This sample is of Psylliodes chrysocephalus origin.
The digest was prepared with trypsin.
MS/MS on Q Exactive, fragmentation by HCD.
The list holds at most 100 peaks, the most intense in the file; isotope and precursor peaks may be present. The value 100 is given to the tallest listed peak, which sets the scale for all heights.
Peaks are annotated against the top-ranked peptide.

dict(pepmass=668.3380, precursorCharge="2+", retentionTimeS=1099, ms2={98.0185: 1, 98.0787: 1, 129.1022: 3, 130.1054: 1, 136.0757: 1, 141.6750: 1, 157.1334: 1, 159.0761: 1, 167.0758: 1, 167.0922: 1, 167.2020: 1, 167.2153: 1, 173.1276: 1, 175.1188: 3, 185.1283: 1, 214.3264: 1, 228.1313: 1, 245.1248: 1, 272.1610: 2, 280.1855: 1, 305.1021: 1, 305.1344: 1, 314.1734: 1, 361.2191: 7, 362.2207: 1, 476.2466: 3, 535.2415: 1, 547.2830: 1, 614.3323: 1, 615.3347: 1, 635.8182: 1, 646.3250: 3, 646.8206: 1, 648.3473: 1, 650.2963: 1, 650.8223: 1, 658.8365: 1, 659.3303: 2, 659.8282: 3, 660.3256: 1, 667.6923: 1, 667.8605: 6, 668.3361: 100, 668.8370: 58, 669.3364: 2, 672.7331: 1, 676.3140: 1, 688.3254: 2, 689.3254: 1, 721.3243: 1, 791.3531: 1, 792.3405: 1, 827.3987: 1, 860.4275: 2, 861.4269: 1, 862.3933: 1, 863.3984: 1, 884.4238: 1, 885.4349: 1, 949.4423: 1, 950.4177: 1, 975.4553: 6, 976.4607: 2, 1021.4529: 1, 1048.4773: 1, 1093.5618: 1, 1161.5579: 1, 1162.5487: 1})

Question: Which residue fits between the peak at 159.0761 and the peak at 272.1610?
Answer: Observed difference: 113.0849. Matching residue: leucine or isoleucine (L/I). Residue mass: 113.0841.

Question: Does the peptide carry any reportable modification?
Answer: No.

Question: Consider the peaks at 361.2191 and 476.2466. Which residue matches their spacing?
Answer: The spacing comes out at 115.0275. That corresponds to aspartate (D), residue mass 115.0269.

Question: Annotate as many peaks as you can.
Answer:
- 175.1188: y1 +R
- 361.2191: y3 +VS
- 476.2466: y4 +D
- 688.3254: y6 +PD
- 159.0761: b2 +TG
- 272.1610: b3 +L
- 648.3473: b6 +YGR
- 860.4275: b8 +PD
- 975.4553: b9 +D
- 1161.5579: b11 +VS
- 245.1248: y2-NH3
- 827.3987: y7-NH3
- 884.4238: y8-NH3
- 659.3303: precursor-H2O^2
- 659.8282: precursor-NH3^2
- 668.3361: precursor^2
- 136.0757: Imm-Y
- 362.2207: y3 iso1
- 660.3256: precursor-NH3^2 iso1
- 668.8370: precursor^2 iso1
- 669.3364: precursor^2 iso2
- 689.3254: y6 iso1
- 861.4269: b8 iso1
- 885.4349: y8-NH3 iso1
- 976.4607: b9 iso1

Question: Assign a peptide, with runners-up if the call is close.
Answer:
1. TGLYGRPDDVSR - 0.99